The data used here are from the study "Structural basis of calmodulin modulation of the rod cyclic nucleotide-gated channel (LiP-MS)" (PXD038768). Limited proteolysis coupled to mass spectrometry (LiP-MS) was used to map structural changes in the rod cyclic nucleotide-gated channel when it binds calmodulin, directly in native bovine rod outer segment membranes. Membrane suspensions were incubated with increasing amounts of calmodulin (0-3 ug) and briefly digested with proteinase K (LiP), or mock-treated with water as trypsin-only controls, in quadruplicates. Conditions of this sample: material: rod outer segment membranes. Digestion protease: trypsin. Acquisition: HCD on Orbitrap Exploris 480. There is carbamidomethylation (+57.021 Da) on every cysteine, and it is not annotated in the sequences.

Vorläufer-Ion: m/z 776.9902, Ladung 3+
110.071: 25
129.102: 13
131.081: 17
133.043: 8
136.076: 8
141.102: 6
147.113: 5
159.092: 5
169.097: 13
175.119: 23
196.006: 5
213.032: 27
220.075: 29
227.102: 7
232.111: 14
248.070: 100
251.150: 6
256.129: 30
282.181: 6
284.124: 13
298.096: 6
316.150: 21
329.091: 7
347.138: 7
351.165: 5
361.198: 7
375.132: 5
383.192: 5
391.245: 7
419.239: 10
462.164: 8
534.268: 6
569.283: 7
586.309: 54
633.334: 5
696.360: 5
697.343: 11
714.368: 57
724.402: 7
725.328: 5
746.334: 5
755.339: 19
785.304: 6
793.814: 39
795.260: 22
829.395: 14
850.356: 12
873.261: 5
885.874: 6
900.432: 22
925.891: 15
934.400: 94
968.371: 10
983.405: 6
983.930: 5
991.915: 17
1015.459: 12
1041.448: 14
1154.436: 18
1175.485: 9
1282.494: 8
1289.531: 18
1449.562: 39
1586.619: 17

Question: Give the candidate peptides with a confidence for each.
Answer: SCVDPALHCNCDADQPQWR - 99%

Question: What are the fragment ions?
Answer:
248.07  b2
934.40  y15^2+
714.37  y5
586.31  y4
1449.56  y11
793.81  y12^2+
220.08  a2
110.07  Imm-H
175.12  y1
900.43  y7
1289.53  y10
991.92  y16^2+
1586.62  y12
925.89  y15-NH3^2+
1041.45  y17^2+
829.40  y6
169.10  internal PA
284.12  internal DPA
850.36  y13^2+
1015.46  y8
697.34  y5-NH3
419.24  internal PALH
1175.49  y9
133.04  Imm-C(cam)
462.16  b4
361.20  y2
569.28  y4-NH3
347.14  b3
141.10  internal PA-CO
785.30  y12-NH3^2+
983.41  y16-NH3^2+
282.18  internal PAL
298.10  internal HC
251.15  internal LH
885.87  y14^2+
375.13  internal CVD
383.19  internal VDPA
159.09  Imm-W
725.33  b7-H2O